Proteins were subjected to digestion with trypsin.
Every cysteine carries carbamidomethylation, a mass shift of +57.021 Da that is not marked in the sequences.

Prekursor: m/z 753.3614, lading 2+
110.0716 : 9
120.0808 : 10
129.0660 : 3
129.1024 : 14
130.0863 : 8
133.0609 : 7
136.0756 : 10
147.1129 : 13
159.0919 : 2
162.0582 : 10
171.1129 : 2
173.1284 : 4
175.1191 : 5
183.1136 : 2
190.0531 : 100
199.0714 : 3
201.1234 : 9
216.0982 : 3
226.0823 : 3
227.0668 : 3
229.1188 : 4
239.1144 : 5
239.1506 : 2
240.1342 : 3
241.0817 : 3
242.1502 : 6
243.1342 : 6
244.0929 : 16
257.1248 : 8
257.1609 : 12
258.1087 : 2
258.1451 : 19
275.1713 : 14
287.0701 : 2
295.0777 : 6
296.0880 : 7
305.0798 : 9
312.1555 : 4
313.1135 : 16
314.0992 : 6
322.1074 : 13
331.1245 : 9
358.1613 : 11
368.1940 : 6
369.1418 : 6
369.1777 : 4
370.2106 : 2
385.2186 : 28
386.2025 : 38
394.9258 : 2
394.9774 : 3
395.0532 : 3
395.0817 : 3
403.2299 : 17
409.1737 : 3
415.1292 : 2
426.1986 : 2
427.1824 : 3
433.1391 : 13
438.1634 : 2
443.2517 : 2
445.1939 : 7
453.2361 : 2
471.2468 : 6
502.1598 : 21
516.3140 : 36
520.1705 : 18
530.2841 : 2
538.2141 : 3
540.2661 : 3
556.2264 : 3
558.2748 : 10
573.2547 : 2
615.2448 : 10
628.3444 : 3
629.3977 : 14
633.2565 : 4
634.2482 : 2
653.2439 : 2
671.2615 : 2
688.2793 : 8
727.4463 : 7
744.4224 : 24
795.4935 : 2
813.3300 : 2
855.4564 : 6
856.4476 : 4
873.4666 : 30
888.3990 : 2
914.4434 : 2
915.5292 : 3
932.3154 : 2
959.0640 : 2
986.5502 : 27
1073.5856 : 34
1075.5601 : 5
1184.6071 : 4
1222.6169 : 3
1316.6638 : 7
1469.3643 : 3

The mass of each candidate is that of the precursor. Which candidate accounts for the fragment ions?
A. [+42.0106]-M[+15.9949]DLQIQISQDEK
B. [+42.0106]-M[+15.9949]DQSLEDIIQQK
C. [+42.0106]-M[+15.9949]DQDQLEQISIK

Candidate B: [+42.0106]-M[+15.9949]DQSLEDIIQQK.

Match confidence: 0.99
Labelled peaks: y1-H2O = 129.1024 | y1-NH3 = 130.0863 | y1 = 147.1129 | a1 = 162.0582 | internal-SL-CO = 173.1284 | internal-SL-H2O = 183.1136 | b1 = 190.0531 | internal-SL = 201.1234 | internal-QS = 216.0982 | internal-DI = 229.1188 | b2-CH4SO = 241.0817 | internal-IQ = 242.1502 | internal-LE = 243.1342 | internal-DQ = 244.0929 | internal-QQ = 257.1248 | y2-H2O = 257.1609 | y2-NH3 = 258.1451 | y2 = 275.1713 | b2-H2O = 287.0701 | b2 = 305.0798 | internal-DQS-H2O = 313.1135 | internal-DQS = 331.1245 | internal-LED = 358.1613 | b3-CH4SO = 369.1418 | internal-IQQ = 370.2106 | y3-H2O = 385.2186 | y3-NH3 = 386.2025 | y3 = 403.2299 | b3-H2O = 415.1292 | b3 = 433.1391 | internal-SLED = 445.1939 | internal-LEDI = 471.2468 | b4-H2O = 502.1598 | y4 = 516.3140 | b4 = 520.1705 | b5-H2O = 615.2448 | y5 = 629.3977 | b5 = 633.2565 | y6 = 744.4224 | b7-CH4SO = 813.3300 | y7-H2O = 855.4564 | y7-NH3 = 856.4476 | y7 = 873.4666 | y8 = 986.5502 | y9 = 1073.5856 | y10-NH3 = 1184.6071 | y11 = 1316.6638